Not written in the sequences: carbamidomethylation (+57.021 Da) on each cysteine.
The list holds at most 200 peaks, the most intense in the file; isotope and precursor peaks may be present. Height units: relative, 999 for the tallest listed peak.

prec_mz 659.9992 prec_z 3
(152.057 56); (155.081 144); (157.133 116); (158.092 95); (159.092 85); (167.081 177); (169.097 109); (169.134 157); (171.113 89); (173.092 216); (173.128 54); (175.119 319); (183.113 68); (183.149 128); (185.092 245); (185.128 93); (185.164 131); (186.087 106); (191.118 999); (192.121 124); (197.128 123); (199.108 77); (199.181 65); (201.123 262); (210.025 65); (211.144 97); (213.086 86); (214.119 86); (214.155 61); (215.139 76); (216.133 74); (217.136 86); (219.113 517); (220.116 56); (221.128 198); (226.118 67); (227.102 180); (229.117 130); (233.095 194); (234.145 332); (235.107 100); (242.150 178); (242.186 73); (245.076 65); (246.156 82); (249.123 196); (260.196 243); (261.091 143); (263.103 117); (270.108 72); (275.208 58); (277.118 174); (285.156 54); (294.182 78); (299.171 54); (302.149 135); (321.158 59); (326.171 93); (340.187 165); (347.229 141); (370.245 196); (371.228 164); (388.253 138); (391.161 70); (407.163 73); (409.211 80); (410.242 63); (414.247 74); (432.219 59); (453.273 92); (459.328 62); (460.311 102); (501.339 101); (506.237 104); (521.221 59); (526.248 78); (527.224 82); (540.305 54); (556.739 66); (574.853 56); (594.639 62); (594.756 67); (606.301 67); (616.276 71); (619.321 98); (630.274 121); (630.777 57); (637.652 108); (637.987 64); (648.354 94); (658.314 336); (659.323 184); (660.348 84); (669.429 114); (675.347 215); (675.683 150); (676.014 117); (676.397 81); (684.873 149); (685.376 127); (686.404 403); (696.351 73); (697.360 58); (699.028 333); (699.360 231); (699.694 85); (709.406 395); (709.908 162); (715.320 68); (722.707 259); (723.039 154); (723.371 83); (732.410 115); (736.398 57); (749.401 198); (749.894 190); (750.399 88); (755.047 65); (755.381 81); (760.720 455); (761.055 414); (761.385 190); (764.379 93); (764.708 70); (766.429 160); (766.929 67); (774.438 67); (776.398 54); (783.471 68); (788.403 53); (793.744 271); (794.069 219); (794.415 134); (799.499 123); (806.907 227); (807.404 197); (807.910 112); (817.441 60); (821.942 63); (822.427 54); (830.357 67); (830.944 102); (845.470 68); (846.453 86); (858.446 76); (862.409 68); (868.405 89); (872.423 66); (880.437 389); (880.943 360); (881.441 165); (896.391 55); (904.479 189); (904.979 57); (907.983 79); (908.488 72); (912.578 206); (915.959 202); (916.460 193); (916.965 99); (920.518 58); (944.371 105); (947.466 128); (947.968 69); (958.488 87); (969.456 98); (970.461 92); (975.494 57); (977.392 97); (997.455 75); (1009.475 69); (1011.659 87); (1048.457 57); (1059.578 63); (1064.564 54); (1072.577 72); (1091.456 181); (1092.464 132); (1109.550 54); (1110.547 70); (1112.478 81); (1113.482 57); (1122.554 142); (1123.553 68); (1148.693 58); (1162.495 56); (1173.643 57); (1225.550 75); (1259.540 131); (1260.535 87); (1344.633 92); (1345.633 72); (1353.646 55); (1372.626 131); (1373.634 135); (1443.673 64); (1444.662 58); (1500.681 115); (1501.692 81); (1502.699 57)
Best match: FAFDEGWRADNPAIQIK (prob. 0.99)
Modifications: none; Monoisotopic mass: 1976.9745 Da; Precursor error: +0.7 ppm; Share of listed intensity explained: 21%; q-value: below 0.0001; Protein match: Tyrosine recombinase XerD (xerD, Q5LSY2); Order taken from the database: D4-E5, G6-D10, P12-A13, I16-K17
Explained peaks:
191.12 a2+
219.11 b2+
880.44 y15++
880.94 y15++ isotope
260.20 y2+
806.91 y14++
915.96 y16++
807.40 y14++ isotope
370.25 y3-H2O+
916.46 y16++ isotope
881.44 y15++ 2nd isotope
371.23 y3-NH3+
684.87 y12++
388.25 y3+
685.38 y12++ isotope
192.12 a2+ isotope
669.43 y6+
807.91 y14++ 2nd isotope
501.34 y4+
916.97 y16++ 2nd isotope
159.09 immonium W
242.19 y2-H2O+
783.47 y7+
410.24 int. PAIQ
220.12 b2+ isotope
Likely also present: ATFENPGDHVLLPEIISK [z=3] - b2+ 173.09, y2+ 234.15, y3+ 347.23, y4+ 460.31, y6+ 686.40, y8+ 912.58

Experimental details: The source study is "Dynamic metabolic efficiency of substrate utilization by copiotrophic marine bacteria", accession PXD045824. The study's record names Alteromonas macleodii and Ruegeria pomeroyi DSS-3. The sample: strain: DSS-3; material: cells; medium: glucose + acetate. Proteins were digested with trypsin. Spectrometer: Orbitrap Fusion.